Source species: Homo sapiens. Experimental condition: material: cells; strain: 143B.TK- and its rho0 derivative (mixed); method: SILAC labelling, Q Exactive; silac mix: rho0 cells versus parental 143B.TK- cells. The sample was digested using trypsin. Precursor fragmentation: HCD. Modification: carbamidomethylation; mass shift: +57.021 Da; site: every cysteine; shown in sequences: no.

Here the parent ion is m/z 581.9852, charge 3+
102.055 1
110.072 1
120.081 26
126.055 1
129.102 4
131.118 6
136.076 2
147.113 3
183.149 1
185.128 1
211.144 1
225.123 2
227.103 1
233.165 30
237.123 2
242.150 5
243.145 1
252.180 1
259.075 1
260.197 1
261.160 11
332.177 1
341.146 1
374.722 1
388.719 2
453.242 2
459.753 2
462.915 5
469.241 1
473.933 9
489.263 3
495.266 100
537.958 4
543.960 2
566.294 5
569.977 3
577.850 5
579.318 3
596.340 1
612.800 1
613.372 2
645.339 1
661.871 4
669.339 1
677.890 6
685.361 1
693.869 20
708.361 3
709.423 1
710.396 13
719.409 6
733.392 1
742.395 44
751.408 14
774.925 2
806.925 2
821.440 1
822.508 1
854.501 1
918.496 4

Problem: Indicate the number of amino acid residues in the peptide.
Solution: 15 amino acid residues.

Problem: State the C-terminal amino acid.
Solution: K = lysine.

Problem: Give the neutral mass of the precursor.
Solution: Applying (m/z − 1.00728) × 3 yields 1742.934 Da.

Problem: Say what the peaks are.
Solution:
m/z 102.055: Imm-E
m/z 120.081: Imm-F
m/z 129.102: y1-H2O
m/z 147.113: y1
m/z 183.149: int. LP-CO
m/z 211.144: int. LP
m/z 227.103: int. PE
m/z 233.165: a2
m/z 243.145: int. NK
m/z 260.197: y2
m/z 261.160: b2
m/z 341.146: int. PEN
m/z 459.753: y8++
m/z 462.915: y12+++
m/z 469.241: int. PENK
m/z 495.266: y13+++
m/z 566.294: b5-H2O
m/z 579.318: y5
m/z 645.339: y11++
m/z 661.871: y12-CH4SO++
m/z 685.361: y12-NH3++
m/z 693.869: y12++
m/z 708.361: y6
m/z 710.396: y13-CH4SO++
m/z 733.392: y13-H2O++
m/z 742.395: y13++
m/z 821.440: y7
m/z 854.501: y8-CH4SO
m/z 918.496: y8

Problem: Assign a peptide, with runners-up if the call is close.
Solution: FLPPENKPLETAM(+15.99)LK
How sure: very strong, 99%
Next best: none in contention